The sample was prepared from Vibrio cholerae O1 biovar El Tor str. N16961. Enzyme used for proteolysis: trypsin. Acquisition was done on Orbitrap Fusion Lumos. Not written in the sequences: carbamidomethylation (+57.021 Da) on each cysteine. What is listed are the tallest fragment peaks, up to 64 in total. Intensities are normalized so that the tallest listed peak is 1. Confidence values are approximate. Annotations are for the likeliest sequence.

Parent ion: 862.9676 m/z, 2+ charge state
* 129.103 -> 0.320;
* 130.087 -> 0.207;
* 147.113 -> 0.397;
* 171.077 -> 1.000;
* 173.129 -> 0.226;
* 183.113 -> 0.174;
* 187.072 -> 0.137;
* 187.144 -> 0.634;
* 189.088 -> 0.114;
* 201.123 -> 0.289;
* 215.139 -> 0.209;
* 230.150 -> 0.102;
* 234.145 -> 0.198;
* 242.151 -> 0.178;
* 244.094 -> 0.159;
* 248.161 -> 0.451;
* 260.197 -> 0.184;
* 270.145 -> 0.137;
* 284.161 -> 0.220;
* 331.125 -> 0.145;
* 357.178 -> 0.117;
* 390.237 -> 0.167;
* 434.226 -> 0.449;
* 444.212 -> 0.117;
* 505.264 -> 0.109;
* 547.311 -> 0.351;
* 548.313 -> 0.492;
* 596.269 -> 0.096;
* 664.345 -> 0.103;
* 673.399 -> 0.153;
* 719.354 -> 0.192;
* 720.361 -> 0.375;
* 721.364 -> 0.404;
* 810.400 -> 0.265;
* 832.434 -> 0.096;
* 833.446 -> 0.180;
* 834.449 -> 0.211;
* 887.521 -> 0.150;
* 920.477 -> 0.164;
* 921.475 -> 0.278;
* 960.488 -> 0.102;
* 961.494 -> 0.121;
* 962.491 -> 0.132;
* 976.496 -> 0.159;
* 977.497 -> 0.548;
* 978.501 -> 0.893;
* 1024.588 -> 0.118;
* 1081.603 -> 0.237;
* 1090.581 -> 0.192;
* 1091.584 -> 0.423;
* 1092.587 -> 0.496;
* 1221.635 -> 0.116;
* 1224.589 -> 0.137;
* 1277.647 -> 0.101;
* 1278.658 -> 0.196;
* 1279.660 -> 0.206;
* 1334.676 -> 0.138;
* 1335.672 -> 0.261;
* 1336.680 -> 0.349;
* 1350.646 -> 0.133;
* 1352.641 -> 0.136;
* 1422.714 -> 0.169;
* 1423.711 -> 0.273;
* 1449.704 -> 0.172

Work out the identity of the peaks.
147.113 y1 +K, 260.197 y2 +I, 887.521 y8, 1024.588 y9 +H, 1081.603 y10 +G, 215.139 b2 +TI, 444.212 b4 +ND, 1224.589 b12, 1352.641 b13 +Q, 129.103 y1-H2O, 130.087 y1-NH3, 187.144 a2

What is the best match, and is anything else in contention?
TINDSLGHTIGDQLIK
Conf.: 90%
Alternative assignments: none

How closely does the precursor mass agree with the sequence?
Compared with the calculated m/z (862.9625), the error amounts to +5.9 ppm.